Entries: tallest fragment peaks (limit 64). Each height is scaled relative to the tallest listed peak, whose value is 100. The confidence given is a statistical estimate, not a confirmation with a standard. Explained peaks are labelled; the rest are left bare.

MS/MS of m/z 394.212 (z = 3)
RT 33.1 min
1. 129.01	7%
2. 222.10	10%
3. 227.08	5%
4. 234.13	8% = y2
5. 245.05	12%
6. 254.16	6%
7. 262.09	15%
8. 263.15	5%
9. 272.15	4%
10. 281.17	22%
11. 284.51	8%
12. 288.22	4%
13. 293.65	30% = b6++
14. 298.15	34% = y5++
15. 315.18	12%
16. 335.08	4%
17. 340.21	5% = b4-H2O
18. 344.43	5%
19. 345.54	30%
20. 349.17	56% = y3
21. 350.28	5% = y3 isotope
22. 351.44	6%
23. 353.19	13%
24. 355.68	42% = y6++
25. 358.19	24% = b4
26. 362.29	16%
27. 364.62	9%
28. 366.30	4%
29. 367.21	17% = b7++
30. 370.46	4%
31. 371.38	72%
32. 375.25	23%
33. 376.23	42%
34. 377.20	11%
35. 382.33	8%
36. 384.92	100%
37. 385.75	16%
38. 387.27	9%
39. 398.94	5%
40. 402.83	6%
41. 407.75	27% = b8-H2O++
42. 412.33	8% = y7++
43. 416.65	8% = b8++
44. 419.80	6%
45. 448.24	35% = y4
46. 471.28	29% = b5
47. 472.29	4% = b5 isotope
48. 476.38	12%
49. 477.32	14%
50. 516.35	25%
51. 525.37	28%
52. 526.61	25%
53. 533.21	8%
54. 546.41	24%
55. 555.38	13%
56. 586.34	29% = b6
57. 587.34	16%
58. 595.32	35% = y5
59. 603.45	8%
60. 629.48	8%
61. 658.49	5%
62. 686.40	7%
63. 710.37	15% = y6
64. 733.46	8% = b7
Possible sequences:
  KAGTIDFVDSK (confidence 99%)
Formula: C52H85N13O18; Matched intensity: 38%; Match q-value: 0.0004; Protein match: DNA-directed RNA polymerase subunit beta (rpoB, A0A1M5ZRY5); Position in protein: 708-718; Measured neutral mass: 1179.614 Da

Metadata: The protein sample was treated with trypsin for digestion. How were the ions fragmented? By CID. Expect fragment mass errors of up to 0.5 m/z.